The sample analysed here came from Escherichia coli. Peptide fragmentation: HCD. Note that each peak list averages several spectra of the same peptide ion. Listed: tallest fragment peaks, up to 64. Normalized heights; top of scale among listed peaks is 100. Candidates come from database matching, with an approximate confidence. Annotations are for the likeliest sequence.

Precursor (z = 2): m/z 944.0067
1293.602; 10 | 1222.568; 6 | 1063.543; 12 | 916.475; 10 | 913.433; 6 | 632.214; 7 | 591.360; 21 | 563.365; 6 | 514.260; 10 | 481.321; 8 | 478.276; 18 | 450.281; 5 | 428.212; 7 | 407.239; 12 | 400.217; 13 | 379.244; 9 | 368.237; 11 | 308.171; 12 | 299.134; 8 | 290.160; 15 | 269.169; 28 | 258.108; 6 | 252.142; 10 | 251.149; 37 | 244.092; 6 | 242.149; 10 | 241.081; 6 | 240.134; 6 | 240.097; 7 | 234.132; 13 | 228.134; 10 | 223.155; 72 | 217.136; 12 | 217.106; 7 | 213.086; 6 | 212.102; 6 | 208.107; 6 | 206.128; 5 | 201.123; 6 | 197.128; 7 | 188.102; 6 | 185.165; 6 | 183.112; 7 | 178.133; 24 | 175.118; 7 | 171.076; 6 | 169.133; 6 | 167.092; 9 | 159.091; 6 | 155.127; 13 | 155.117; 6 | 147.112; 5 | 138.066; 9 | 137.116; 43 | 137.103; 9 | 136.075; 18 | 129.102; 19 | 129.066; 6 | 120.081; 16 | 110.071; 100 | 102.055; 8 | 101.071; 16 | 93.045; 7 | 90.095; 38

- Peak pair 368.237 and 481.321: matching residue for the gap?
  The residue matching the gap of 113.084 is leucine or isoleucine (L/I), residue mass 113.084.

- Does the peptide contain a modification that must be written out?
  Yes, the peptide has a heavy SILAC label on K18.

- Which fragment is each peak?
  155.127	y1
269.169	y2
368.237	y3
481.321	y4
251.149	b2
308.171	b3
407.239	b4
478.276	b5
591.360	b6
1222.568	b12
1293.602	b13
137.116	y1-H2O
252.142	y2-NH3
290.160	b3-H2O
223.155	a2
379.244	a4
450.281	a5
563.365	a6
183.112	internal IS-H2O
201.123	internal IS
228.134	internal GVA
244.092	internal NE
102.055	immonium E
110.071	immonium H

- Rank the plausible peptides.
  1. HIGVAISGNEEDALLVNK[Label:13C(6)15N(2)], 99%

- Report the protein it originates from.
  Universal stress protein D (uspD, P0AAB8), residues 5 to 22.

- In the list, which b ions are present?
  b2, b3, b4, b5, b6, b12 and b13.